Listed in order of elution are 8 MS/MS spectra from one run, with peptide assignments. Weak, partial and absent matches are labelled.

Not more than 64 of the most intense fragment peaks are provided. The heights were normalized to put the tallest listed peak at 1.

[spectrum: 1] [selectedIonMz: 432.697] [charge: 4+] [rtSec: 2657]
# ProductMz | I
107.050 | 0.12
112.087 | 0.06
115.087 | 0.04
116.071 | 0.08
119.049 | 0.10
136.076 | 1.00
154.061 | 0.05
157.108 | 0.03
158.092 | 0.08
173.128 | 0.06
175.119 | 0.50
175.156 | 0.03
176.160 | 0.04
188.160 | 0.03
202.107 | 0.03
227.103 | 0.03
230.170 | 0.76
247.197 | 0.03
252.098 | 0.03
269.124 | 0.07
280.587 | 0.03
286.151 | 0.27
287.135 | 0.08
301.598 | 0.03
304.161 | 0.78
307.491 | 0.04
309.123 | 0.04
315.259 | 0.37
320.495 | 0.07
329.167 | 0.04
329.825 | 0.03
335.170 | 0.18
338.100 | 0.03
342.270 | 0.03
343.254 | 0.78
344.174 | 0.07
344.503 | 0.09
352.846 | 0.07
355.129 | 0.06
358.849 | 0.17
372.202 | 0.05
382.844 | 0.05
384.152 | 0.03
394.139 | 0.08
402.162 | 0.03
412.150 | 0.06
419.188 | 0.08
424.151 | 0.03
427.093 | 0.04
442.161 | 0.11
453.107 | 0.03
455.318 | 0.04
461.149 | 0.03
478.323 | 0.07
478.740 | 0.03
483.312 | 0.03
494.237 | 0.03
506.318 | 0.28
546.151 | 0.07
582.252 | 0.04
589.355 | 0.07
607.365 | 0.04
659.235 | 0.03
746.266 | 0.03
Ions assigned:
m/z 175.119: y1 +R
m/z 304.161: y2 +E
m/z 419.188: y3 +D
m/z 582.252: y4 +Y
m/z 461.149: y7^2+ +GED[Cation:Ca]
m/z 343.254: b1 +[TMT6plex]-I
m/z 506.318: b2 +Y
m/z 607.365: b3 +T
m/z 157.108: y1-H2O
m/z 158.092: y1-NH3
m/z 286.151: y2-H2O
m/z 287.135: y2-NH3
m/z 402.162: y3-NH3
m/z 589.355: b3-H2O
m/z 315.259: a1
m/z 478.323: a2
m/z 112.087: imm R-NH3
m/z 136.076: imm Y
m/z 230.170: whole tag
Sequences that fit:
  [TMT6plex]-IYTSIGEDYDER plus a calcium ion in place of two protons (+37.947 Da), site not determined (probable, 90%)
Taxon: Mus musculus; Neutral mass: 1726.759 Da

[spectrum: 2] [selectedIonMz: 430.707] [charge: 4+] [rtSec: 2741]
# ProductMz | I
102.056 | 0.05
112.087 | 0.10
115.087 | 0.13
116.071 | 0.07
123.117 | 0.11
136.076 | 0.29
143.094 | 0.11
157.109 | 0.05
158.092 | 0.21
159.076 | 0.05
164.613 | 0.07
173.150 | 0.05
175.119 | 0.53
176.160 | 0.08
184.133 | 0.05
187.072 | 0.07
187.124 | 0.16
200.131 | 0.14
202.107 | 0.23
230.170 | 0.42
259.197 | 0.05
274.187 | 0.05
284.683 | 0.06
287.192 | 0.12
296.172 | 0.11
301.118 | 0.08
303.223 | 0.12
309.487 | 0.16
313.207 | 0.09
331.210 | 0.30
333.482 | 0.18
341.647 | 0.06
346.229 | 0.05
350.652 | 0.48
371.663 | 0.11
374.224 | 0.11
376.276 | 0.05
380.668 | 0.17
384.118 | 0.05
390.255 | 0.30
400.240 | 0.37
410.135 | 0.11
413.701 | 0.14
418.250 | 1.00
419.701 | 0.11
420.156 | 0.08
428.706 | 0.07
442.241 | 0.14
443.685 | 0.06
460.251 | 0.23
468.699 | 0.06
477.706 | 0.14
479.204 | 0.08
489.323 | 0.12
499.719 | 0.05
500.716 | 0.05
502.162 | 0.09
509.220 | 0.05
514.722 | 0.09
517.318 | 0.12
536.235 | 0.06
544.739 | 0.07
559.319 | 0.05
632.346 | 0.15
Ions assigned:
m/z 175.119: y1 +R
m/z 274.187: y2 +V
m/z 331.210: y3 +G
m/z 460.251: y4 +E
m/z 559.319: y5 +V
m/z 509.220: y9^2+
m/z 544.739: y10^2+ +A
m/z 418.250: b2 +[TMT6plex]-TS
m/z 517.318: b3 +V
m/z 632.346: b4 +D
m/z 157.109: y1-H2O
m/z 158.092: y1-NH3
m/z 442.241: y4-H2O
m/z 400.240: b2-H2O
m/z 303.223: a1
m/z 390.255: a2
m/z 489.323: a3
m/z 159.076: internal-DA-CO
m/z 187.072: internal-DA
m/z 102.056: imm E
m/z 112.087: imm R-NH3
m/z 136.076: imm Y
m/z 230.170: whole tag
Sequences that fit:
  [TMT6plex]-TSVDAAADYVEGVR with a calcium ion in place of two protons (+37.947 Da); the site is not settled (probable, 90%)
Taxon: Mus musculus; Neutral mass: 1718.799 Da

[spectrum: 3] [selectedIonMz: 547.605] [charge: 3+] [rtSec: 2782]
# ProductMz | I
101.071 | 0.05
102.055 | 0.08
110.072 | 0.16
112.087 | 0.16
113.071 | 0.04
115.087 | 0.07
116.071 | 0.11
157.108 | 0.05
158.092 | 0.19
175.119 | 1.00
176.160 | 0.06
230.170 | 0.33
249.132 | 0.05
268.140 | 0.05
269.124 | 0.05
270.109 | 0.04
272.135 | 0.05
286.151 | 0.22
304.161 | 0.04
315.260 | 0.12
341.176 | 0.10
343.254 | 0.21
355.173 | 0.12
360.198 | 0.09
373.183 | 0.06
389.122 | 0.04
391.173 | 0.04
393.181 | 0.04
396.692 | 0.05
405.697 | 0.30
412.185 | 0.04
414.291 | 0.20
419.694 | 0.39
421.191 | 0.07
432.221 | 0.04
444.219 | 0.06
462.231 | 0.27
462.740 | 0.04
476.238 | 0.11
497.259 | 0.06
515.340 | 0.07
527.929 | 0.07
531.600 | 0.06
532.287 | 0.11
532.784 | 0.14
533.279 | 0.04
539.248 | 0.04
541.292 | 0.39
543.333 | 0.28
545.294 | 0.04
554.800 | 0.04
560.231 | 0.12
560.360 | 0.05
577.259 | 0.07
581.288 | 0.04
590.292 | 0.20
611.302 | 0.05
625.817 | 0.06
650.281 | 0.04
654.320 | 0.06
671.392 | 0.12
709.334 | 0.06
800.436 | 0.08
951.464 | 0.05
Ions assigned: no ion series assigned
Sequences that fit: not identified
Neutral mass: 1639.793 Da

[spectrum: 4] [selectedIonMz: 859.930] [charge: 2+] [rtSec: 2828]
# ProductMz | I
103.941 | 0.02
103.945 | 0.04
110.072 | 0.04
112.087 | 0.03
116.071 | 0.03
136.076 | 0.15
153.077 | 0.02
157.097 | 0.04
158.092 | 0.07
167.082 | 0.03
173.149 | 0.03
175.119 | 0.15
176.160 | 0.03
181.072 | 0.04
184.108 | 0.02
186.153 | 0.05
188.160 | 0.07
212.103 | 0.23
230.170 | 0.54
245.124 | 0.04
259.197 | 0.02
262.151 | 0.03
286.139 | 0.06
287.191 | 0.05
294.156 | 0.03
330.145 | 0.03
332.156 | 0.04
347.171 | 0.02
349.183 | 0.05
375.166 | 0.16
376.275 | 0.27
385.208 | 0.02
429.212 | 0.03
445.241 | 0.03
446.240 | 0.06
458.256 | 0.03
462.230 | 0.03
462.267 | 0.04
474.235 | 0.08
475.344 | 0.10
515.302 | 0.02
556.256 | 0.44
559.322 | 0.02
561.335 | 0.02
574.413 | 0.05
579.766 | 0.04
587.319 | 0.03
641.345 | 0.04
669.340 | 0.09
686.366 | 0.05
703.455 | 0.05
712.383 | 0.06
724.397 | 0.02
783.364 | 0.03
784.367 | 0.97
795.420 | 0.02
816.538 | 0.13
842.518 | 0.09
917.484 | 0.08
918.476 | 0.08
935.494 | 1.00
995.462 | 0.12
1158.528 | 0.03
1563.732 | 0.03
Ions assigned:
m/z 175.119: y1 +R
m/z 262.151: y2 +S
m/z 349.183: y3 +S
m/z 462.267: y4 +L
m/z 561.335: y5 +V
m/z 724.397: y6 +Y
m/z 935.494: y8 +PN
m/z 287.191: b1 +[TMT6plex]-G
m/z 556.256: b4 +GDD[Dehydrated]
m/z 669.340: b5 +L
m/z 784.367: b6 +D
m/z 995.462: b8 +PN
m/z 1158.528: b9 +Y
m/z 158.092: y1-NH3
m/z 245.124: y2-NH3
m/z 332.156: y3-NH3
m/z 445.241: y4-NH3
m/z 917.484: y8-H2O
m/z 918.476: y8-NH3
m/z 259.197: a1
m/z 641.345: a5
m/z 184.108: internal-PN-CO
m/z 212.103: internal-PN
m/z 375.166: internal-PNY
m/z 474.235: internal-PNYV
m/z 587.319: internal-PNYVL
m/z 112.087: imm R-NH3
m/z 136.076: imm Y
m/z 230.170: whole tag
Sequences that fit:
  [TMT6plex]-GGDD[Dehydrated]LDPNYVLSSR (possible, 45%)
  [TMT6plex]-GGD[Dehydrated]DLDPNYVLSSR (possible, 45%)
The fragments leave the site open.
Neutral mass: 1717.845 Da

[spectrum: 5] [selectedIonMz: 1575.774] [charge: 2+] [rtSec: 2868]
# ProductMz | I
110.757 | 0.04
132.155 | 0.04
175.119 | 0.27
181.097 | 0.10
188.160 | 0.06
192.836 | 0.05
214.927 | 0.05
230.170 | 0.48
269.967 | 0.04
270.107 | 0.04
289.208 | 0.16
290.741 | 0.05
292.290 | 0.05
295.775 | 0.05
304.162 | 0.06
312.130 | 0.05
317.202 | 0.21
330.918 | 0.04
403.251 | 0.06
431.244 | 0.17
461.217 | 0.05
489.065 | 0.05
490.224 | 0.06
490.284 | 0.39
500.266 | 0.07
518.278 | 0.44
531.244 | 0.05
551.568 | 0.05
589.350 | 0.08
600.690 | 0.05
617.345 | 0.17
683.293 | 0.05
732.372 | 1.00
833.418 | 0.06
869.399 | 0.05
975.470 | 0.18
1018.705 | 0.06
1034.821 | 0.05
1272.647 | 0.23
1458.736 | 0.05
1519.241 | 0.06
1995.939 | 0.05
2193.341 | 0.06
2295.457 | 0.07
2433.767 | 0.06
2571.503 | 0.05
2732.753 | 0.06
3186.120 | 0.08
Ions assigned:
m/z 175.119: y1 +R
m/z 304.162: y2 +E
m/z 490.224: y4 +GE
m/z 975.470: y9
m/z 1272.647: y12 +PLS
m/z 317.202: b1 +[TMT6plex]-S
m/z 431.244: b2 +N
m/z 518.278: b3 +S
m/z 617.345: b4 +V
m/z 732.372: b5 +D
m/z 833.418: b6 +T
m/z 500.266: b3-H2O
m/z 289.208: a1
m/z 403.251: a2
m/z 490.284: a3
m/z 589.350: a4
m/z 230.170: whole tag
Sequences that fit:
  [TMT6plex]-SNSVDTGPSSSLSTPTEPLSPTSSLGEER with an M+2 precursor (probable, 90%)
Modified residues: a TMT 6/10/11-plex tag on the N-terminus; Taxon: Mus musculus; Neutral mass: 3149.533 Da (M+2 peak)

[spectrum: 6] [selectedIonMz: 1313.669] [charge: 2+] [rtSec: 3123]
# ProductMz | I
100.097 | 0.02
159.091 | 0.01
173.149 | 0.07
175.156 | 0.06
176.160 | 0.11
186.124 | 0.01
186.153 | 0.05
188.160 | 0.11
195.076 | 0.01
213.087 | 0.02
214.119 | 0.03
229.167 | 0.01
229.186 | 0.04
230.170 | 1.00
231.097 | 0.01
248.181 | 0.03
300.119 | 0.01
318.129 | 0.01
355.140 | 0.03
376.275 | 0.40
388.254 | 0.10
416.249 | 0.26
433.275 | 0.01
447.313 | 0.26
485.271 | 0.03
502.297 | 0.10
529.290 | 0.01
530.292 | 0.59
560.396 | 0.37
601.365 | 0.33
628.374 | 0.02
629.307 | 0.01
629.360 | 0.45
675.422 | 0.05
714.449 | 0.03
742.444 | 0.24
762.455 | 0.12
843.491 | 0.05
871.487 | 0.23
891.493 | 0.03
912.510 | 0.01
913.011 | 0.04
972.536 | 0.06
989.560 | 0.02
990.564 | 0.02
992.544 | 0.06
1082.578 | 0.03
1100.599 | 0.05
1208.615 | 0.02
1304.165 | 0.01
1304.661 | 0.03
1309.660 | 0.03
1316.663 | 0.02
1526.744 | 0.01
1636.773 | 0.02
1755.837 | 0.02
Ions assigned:
m/z 376.275: y1 +K[TMT6plex]
m/z 447.313: y2 +A
m/z 560.396: y3 +I
m/z 675.422: y4 +D
m/z 762.455: y5 +S
m/z 891.493: y6 +E
m/z 992.544: y7 +T
m/z 1208.615: y9 +SE
m/z 1309.660: y10 +T
m/z 416.249: b1 +[TMT6plex]-W
m/z 530.292: b2 +N
m/z 629.360: b3 +V
m/z 742.444: b4 +L
m/z 871.487: b5 +E
m/z 972.536: b6 +T
m/z 1100.599: b7 +Q
m/z 1316.663: b9 +SE
m/z 1636.773: y13-NH3
m/z 1082.578: b7-H2O
m/z 388.254: a1
m/z 502.297: a2
m/z 601.365: a3
m/z 714.449: a4
m/z 843.491: a5
m/z 1304.165: precursor-H2O^2+
m/z 1304.661: precursor-NH3^2+
m/z 186.124: internal-NV-CO
m/z 213.087: internal-ET-H2O
m/z 214.119: internal-NV
m/z 231.097: internal-ET
m/z 300.119: internal-SET-H2O
m/z 318.129: internal-SET
m/z 159.091: imm W
m/z 230.170: whole tag
Sequences that fit:
  [TMT6plex]-WNVLETQSETSETESDIAK[TMT6plex] with an M+1 precursor (confident, 99%)
Modified residues: a TMT 6/10/11-plex tag on the N-terminus and a TMT 6/10/11-plex tag on K19; Taxon: Mus musculus; Neutral mass: 2625.323 Da (M+1 peak)

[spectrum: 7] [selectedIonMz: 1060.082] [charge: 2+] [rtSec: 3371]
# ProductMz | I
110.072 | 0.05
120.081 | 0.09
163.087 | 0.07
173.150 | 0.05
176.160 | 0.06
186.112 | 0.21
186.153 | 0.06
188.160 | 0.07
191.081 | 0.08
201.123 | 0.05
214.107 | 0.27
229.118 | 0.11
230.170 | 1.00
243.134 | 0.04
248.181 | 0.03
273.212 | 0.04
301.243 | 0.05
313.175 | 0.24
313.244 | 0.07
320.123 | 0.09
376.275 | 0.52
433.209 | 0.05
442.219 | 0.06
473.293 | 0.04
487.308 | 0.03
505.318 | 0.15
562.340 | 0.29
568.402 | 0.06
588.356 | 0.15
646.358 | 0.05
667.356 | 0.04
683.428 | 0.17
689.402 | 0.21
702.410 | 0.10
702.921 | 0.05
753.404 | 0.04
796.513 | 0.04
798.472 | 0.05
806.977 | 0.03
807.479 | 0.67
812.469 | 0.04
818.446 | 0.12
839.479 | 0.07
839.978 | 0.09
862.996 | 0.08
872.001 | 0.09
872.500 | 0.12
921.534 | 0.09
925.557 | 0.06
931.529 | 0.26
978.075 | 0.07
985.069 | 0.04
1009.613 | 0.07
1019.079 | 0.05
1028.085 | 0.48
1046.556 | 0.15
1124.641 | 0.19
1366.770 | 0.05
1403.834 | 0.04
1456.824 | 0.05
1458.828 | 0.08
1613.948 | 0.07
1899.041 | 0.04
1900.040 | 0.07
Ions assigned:
m/z 376.275: y1 +K[TMT6plex]
m/z 505.318: y2 +E
m/z 753.404: y4 +TM[Oxidation]
m/z 1009.613: b6
m/z 1124.641: b7 +D
m/z 1366.770: b9 +IE
m/z 487.308: y2-H2O
m/z 588.356: y3-CH4SO
m/z 689.402: y4-CH4SO
m/z 818.446: y5-CH4SO
m/z 931.529: y6-CH4SO
m/z 1046.556: y7-CH4SO
m/z 1028.085: precursor-CH4SO^2+
m/z 230.170: whole tag
Sequences that fit:
  [TMT6plex]-IVEPLK[Succinyl]DIETM[Oxidation]EK[TMT6plex] (possible, 40%)
Neutral mass: 2118.149 Da

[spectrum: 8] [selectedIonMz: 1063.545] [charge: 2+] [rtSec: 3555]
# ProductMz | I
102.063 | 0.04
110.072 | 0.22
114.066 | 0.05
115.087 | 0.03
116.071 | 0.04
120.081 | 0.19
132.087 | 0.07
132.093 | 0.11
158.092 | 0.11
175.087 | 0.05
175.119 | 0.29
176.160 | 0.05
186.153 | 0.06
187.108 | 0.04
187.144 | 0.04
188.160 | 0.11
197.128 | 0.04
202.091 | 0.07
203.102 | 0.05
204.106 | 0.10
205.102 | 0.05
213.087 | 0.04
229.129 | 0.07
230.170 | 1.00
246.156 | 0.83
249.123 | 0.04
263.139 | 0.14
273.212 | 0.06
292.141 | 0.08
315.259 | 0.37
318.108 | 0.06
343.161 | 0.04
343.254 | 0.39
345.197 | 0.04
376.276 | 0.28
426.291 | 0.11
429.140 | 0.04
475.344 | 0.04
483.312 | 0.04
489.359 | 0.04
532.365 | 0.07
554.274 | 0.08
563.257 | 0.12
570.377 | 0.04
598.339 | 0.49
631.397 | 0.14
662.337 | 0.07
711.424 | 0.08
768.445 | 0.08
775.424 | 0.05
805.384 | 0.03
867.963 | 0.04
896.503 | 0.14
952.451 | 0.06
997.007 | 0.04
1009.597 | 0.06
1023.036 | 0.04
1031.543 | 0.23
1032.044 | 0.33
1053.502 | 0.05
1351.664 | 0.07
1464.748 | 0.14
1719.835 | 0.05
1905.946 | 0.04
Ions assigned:
m/z 175.119: y1 +R
m/z 246.156: y2 +A
m/z 563.257: y4 +W[Oxidation]D
m/z 805.384: y6 +LE
m/z 952.451: y7 +F
m/z 1053.502: y8 +T
m/z 1351.664: y11 +GQL
m/z 1464.748: y12 +L
m/z 343.254: b1 +[TMT6plex]-L
m/z 662.337: b4 +M[Oxidation]GD
m/z 775.424: b5 +L
m/z 158.092: y1-NH3
m/z 229.129: y2-NH3
m/z 1719.835: y15-CH4SO
m/z 426.291: b2-CH4SO
m/z 483.312: b3-CH4SO
m/z 598.339: b4-CH4SO
m/z 711.424: b5-CH4SO
m/z 768.445: b6-CH4SO
m/z 896.503: b7-CH4SO
m/z 315.259: a1
m/z 1031.543: precursor-CH4SO^2+
m/z 343.161: internal-GDLG
m/z 120.081: imm F
m/z 230.170: whole tag
m/z 1032.044: precursor-CH4SO^2+ M+1
Sequences that fit:
  [TMT6plex]-LM[Oxidation]GDLGQLTFLEW[Oxidation]DAR (likely, 75%)
Neutral mass: 2125.075 Da

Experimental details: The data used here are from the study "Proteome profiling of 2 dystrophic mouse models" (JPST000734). Sample: Mus musculus. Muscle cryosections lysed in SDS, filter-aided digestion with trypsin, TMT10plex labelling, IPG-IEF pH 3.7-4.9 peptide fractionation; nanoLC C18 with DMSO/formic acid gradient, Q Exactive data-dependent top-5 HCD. Experimental condition: strain: C57BL/6 background; material: tibialis anterior muscle; health: mixed: healthy and Duchenne muscular dystrophy models; time: 16 weeks of age; multiplexed genotypes: wild type, mdx, mdx52 (3 mice each); fraction: IEF fraction 15. Digested with trypsin. MS instrument: Q Exactive | fragmentation: HCD.